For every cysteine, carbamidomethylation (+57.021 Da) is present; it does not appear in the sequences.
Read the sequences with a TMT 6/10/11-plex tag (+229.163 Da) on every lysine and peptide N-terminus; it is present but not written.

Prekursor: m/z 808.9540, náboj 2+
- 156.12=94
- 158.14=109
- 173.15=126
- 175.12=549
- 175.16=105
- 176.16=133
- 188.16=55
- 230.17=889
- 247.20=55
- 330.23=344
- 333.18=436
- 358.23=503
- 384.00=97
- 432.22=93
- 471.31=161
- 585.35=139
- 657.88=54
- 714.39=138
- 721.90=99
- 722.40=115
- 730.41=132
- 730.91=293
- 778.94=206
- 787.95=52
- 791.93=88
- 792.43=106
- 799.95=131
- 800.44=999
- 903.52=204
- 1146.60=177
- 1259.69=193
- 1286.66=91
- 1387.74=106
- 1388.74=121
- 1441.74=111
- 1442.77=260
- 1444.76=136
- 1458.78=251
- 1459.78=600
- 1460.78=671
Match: QLNENKQER
P(correct): 99%
Precursor error: -7.0 ppm; Share of listed intensity explained: 51%; Bonds covered: 6 of 8; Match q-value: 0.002; Protein match: Splicing factor U2AF 65 kDa subunit (U2af2, P26369); Position in protein: 10-18; Protein's organism: Mus musculus
Marked peaks: 175.12 -> y_1, 432.22 -> y_3, 903.52 -> y_5, 1146.60 -> y_7, 1259.69 -> y_8, 358.23 -> b_1, 471.31 -> b_2, 585.35 -> b_3, 714.39 -> b_4, 721.90 -> b_8(2+), 330.23 -> a_1, 799.95 -> prec-18(2+), 800.44 -> prec-17(2+), 230.17 -> intact tag, 722.40 -> b_8(2+) 13C

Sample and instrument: Biological source: Mus musculus. Enzyme: trypsin. These are HCD spectra acquired on Q Exactive Plus.